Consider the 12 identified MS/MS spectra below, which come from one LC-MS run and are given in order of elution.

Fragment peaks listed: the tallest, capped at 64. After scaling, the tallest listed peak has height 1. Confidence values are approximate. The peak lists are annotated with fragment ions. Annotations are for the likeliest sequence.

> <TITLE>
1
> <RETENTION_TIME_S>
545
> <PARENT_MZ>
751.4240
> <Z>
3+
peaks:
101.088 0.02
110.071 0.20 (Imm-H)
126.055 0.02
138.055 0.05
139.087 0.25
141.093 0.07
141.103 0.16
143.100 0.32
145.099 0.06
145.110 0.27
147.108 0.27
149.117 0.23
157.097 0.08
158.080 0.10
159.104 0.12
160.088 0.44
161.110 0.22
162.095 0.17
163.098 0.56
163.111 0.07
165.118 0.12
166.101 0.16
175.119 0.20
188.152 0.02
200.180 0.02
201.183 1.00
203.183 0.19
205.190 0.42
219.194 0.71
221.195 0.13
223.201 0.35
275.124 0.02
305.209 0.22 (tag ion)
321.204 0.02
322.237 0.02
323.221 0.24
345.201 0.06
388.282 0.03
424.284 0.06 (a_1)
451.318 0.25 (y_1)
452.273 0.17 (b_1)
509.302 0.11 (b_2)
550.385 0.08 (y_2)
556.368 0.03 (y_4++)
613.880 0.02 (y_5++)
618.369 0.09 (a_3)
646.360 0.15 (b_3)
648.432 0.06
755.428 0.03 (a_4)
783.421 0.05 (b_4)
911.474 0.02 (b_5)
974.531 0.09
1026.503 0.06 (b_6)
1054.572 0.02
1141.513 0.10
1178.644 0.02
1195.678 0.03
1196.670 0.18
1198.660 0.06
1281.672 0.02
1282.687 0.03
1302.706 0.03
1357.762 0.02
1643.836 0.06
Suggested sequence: [iTRAQ8plex]-FGHHQDDEK[iTRAQ8plex]VK[iTRAQ8plex] (0.90)
Molecular formula: C79[13C]21H158N27[15N]3O28
Calculated monoisotopic mass: 2251.2477 Da
Observed mass: 2251.250 Da

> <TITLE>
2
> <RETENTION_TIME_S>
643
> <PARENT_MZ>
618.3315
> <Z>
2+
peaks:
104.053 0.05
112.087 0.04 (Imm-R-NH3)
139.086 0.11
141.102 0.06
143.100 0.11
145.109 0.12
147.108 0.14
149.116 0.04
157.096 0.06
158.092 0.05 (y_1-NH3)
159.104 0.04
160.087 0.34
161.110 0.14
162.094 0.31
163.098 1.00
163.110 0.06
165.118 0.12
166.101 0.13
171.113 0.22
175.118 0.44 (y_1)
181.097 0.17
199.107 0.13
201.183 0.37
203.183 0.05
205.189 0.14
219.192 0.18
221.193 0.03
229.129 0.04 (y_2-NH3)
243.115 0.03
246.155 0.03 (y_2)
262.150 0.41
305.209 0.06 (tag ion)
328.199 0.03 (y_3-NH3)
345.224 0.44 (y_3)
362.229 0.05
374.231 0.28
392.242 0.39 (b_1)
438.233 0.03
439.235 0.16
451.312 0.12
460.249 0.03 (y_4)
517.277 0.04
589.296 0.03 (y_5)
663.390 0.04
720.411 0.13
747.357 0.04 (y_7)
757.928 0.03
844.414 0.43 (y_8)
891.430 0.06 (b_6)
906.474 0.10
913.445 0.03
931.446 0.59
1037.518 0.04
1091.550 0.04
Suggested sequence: [iTRAQ8plex]-SPSAEDVAR (0.99)
Molecular formula: C44[13C]7H86N15[15N]O19
Calculated monoisotopic mass: 1234.6460 Da
Observed mass: 1234.648 Da

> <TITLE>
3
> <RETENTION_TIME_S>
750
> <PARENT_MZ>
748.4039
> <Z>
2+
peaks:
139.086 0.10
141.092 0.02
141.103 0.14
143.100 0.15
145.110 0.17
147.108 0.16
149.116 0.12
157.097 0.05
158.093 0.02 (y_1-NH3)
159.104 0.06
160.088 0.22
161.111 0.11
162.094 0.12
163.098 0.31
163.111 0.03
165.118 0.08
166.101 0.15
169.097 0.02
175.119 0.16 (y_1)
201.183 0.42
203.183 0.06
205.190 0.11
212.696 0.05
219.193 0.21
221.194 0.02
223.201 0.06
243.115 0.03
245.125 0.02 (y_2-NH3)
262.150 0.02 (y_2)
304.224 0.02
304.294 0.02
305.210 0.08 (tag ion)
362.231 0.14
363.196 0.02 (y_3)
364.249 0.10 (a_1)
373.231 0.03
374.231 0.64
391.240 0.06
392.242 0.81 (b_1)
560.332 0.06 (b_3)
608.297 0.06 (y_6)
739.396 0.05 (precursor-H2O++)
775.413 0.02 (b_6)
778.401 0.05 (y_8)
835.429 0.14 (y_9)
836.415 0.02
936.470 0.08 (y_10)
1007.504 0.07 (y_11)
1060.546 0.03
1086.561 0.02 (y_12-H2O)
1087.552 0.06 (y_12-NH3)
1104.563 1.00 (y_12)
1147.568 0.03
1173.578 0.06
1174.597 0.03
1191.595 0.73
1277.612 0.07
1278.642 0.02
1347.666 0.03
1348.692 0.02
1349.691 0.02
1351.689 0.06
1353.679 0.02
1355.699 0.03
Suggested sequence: [iTRAQ8plex]-SPATGGLGSTTSR (0.99)
Molecular formula: C54[13C]7H106N19[15N]O23
Calculated monoisotopic mass: 1494.7945 Da
Observed mass: 1494.793 Da

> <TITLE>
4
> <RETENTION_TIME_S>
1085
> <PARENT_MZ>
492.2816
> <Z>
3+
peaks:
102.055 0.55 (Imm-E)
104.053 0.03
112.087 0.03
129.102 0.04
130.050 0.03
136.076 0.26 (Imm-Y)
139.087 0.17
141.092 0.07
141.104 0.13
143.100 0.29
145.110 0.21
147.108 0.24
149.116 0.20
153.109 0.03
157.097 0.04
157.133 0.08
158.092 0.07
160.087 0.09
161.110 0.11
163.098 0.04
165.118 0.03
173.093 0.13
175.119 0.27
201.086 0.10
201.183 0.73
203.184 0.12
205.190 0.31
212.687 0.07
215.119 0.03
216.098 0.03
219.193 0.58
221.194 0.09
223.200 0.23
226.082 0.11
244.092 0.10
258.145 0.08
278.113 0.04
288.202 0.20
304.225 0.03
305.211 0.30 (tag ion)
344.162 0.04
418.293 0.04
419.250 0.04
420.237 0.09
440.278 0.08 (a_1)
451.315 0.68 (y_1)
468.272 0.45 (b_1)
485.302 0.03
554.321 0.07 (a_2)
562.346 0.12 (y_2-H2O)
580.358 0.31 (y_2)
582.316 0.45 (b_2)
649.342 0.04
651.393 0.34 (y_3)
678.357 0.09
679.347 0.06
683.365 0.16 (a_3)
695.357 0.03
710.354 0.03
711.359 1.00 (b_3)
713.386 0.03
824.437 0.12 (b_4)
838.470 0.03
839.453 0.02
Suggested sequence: [iTRAQ8plex]-YNELAEK[iTRAQ8plex] (0.99)
Molecular formula: C52[13C]14H107N15[15N]2O20
Calculated monoisotopic mass: 1473.8289 Da
Observed mass: 1473.823 Da

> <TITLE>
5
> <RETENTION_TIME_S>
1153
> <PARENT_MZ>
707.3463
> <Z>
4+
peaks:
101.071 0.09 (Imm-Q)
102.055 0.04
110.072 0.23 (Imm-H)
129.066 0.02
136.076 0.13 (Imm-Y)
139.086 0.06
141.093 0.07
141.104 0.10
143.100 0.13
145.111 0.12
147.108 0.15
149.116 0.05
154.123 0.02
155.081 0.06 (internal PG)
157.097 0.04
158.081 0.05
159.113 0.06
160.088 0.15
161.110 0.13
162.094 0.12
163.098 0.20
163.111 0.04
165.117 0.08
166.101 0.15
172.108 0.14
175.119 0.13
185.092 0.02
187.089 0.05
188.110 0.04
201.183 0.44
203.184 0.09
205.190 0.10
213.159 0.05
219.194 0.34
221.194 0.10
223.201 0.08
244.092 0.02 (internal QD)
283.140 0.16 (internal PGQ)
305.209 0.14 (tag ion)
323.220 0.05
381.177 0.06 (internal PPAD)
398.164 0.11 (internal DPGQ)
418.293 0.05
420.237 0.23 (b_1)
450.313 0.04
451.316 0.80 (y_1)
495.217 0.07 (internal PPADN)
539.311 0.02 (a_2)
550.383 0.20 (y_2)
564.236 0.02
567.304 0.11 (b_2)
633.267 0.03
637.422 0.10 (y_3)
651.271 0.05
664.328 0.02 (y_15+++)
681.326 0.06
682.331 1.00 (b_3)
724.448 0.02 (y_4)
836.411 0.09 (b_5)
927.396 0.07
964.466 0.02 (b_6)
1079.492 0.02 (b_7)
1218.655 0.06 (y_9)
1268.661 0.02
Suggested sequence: [iTRAQ8plex]-DFDPGQDTYQHPPADNSSVK[iTRAQ8plex] (0.99)
Molecular formula: C109[13C]14H184N32[15N]2O42
Calculated monoisotopic mass: 2825.3718 Da
Observed mass: 2825.356 Da

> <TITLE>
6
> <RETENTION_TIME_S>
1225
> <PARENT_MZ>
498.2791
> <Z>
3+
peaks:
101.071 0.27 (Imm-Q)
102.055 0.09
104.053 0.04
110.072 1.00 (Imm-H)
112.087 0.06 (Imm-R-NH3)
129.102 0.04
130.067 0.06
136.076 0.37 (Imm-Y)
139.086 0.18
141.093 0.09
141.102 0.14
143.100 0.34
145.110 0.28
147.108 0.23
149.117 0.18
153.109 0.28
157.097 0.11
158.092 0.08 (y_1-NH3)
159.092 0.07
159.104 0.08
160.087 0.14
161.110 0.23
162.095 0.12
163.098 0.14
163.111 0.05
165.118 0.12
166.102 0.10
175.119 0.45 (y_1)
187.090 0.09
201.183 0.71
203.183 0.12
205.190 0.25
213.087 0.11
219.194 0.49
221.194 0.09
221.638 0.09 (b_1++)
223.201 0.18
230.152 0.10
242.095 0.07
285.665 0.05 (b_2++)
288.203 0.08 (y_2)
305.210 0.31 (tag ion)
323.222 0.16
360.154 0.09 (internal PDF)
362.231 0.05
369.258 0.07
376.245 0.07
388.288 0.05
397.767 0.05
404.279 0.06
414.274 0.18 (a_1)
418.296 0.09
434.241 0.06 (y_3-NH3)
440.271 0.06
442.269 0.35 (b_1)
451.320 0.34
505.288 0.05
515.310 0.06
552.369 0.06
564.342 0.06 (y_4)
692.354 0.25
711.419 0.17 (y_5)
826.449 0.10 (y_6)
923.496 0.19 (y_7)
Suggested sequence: [iTRAQ8plex]-HQPDFIYLR (0.99)
Molecular formula: C63[13C]7H105N18[15N]O17
Calculated monoisotopic mass: 1491.8141 Da
Observed mass: 1491.815 Da

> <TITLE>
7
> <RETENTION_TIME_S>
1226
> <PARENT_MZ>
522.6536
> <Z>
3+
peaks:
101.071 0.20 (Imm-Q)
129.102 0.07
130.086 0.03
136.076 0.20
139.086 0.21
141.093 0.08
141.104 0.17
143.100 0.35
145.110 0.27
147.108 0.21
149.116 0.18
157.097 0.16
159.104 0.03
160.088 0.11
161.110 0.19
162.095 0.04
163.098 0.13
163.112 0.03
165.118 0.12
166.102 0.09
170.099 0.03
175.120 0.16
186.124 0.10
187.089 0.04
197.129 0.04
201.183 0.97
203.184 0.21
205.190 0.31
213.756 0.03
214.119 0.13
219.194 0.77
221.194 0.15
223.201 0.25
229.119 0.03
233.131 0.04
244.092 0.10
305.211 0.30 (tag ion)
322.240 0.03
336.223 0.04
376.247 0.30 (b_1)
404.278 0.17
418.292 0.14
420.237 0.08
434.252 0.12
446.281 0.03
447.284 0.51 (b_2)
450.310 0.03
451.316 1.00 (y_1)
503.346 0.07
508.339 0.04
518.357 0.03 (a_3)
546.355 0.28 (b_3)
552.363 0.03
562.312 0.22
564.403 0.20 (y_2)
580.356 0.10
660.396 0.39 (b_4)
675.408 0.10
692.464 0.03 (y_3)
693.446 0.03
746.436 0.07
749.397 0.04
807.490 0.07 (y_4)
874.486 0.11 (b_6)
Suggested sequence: [iTRAQ8plex]-AAVNVDQLK[iTRAQ8plex] (0.99)
Molecular formula: C55[13C]14H120N18[15N]2O20
Calculated monoisotopic mass: 1564.9398 Da
Observed mass: 1564.939 Da

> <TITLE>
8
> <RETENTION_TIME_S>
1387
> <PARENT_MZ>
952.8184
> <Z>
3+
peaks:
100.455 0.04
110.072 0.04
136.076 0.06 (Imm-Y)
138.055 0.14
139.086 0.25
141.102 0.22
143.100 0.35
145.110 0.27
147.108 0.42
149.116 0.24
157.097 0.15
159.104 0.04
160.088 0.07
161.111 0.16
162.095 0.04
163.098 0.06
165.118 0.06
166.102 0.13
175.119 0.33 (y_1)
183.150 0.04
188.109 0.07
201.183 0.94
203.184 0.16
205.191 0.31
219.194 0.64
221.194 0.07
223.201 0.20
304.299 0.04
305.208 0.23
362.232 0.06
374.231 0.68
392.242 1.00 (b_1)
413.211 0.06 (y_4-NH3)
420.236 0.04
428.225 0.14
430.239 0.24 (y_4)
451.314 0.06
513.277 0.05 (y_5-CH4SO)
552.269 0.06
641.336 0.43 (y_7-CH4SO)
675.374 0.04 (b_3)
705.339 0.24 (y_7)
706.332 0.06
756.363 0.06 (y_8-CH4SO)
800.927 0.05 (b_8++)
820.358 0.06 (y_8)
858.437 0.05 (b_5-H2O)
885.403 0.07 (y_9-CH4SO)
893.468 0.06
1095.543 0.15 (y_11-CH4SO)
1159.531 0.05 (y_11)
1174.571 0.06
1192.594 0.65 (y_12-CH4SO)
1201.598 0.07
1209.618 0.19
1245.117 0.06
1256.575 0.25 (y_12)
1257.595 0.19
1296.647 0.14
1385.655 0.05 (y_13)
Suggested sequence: [iTRAQ8plex]-SPWSNK[iTRAQ8plex]YEPPIEDGAM[Oxidation]PSAR (0.90)
Molecular formula: C112[13C]14H194N32[15N]2O39S
Calculated monoisotopic mass: 2855.4374 Da
Observed mass: 2855.433 Da

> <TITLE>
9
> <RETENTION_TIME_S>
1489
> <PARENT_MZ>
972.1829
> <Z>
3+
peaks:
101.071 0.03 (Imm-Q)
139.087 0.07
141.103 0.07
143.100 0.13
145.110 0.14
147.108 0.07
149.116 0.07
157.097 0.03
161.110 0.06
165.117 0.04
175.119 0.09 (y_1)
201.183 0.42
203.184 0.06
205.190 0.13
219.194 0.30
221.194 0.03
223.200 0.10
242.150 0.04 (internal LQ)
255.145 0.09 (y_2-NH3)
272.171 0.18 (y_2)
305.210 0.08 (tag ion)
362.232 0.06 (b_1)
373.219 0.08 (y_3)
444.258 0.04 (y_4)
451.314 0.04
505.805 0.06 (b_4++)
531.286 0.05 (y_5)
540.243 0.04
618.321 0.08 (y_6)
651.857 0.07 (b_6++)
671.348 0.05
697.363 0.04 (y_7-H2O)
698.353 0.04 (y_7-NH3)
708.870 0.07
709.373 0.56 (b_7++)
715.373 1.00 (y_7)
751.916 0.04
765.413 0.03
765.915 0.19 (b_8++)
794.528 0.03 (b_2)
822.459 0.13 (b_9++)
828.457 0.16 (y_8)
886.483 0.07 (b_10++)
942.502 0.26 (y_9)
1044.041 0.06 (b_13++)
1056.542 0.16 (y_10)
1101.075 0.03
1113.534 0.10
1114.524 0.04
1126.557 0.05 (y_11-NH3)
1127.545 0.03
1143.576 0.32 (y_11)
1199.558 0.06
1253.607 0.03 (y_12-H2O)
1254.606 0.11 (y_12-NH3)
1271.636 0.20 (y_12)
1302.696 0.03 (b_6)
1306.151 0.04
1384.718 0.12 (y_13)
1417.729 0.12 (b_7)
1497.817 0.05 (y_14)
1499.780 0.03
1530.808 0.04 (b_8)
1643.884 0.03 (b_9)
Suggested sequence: [iTRAQ8plex]-GK[iTRAQ8plex]SEYEDILQSNNLPSSATPR (0.99)
Molecular formula: C111[13C]14H204N34[15N]2O43
Calculated monoisotopic mass: 2913.5293 Da
Observed mass: 2913.527 Da

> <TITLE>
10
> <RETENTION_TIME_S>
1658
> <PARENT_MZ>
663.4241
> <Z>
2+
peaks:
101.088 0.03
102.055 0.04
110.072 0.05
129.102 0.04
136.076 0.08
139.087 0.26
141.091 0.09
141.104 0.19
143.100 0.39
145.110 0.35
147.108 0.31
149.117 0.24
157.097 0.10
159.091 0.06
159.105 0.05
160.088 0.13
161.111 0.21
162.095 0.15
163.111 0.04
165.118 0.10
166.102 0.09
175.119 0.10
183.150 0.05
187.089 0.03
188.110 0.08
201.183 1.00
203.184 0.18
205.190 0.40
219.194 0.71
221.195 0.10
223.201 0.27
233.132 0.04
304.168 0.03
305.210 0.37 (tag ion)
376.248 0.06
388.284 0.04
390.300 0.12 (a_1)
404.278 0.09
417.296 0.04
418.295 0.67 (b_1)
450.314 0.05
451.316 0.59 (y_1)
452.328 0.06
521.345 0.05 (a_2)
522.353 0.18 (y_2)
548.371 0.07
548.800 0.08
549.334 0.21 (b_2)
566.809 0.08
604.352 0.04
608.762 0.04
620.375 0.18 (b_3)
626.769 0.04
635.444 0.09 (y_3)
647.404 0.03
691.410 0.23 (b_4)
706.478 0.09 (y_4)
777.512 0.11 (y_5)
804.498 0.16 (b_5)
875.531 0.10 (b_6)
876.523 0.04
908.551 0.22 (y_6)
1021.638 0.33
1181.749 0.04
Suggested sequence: [iTRAQ8plex]-IMAALAK[iTRAQ8plex] (0.90); or [iTRAQ8plex]-IMAAIAK[iTRAQ8plex] (0.05)
Molecular formula: C46[13C]14H108N14[15N]2O14S
Calculated monoisotopic mass: 1324.8362 Da
Observed mass: 1324.834 Da

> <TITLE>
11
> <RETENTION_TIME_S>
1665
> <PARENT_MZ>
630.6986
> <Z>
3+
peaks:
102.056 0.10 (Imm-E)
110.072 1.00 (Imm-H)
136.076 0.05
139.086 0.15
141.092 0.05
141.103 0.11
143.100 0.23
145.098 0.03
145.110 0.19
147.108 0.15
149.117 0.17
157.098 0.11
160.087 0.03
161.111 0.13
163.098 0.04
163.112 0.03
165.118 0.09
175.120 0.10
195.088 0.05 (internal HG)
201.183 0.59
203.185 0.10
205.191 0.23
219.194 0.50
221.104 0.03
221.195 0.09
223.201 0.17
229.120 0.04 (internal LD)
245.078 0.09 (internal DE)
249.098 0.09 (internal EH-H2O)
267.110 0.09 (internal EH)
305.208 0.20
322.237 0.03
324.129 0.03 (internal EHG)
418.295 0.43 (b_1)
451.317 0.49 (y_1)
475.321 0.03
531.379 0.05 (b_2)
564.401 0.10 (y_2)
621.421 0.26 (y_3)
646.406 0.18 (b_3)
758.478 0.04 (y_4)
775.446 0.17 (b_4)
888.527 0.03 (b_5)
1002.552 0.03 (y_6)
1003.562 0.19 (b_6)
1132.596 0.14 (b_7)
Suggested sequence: [iTRAQ8plex]-ILDEIDEHGIK[iTRAQ8plex] (0.99)
Molecular formula: C70[13C]14H140N20[15N]2O26
Calculated monoisotopic mass: 1889.0720 Da
Observed mass: 1889.074 Da

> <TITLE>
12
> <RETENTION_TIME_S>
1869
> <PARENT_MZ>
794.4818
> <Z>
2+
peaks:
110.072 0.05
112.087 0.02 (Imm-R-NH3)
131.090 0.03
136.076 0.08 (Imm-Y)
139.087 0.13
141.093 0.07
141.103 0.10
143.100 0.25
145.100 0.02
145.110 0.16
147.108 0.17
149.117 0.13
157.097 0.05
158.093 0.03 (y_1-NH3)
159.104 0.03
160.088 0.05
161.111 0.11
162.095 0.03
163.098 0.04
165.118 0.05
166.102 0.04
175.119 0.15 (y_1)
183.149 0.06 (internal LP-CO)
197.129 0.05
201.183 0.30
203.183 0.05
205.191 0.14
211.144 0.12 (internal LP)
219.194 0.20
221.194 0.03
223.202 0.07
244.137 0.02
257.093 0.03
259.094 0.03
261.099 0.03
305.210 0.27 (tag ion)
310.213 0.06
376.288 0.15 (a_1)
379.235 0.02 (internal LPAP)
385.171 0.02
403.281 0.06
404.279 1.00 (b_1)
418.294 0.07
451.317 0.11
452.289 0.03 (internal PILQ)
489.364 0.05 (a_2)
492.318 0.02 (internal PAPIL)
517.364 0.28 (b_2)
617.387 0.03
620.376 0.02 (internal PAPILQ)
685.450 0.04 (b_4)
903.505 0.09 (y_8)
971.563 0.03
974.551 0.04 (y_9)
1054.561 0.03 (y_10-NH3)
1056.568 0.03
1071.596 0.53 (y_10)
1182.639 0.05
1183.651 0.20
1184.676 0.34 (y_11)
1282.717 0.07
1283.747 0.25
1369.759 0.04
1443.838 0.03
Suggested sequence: [iTRAQ8plex]-VLPAPILQYGGR (0.90)
Molecular formula: C67[13C]7H122N19[15N]O18
Calculated monoisotopic mass: 1586.9451 Da
Observed mass: 1586.949 Da

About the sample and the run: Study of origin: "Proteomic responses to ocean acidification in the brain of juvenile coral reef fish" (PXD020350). The origin of the sample is Acanthochromis polyacanthus. The sample: material: whole brain; time: juvenile, 5 weeks old; extract: protein, tryptic peptides, SCX fractionated; mixed channels: control and elevated CO2 (short-term, long-term, inter-generational) for sensitive and tolerant parental phenotypes. The protease here was trypsin. The experiment used Q Exactive HF as its mass spectrometer.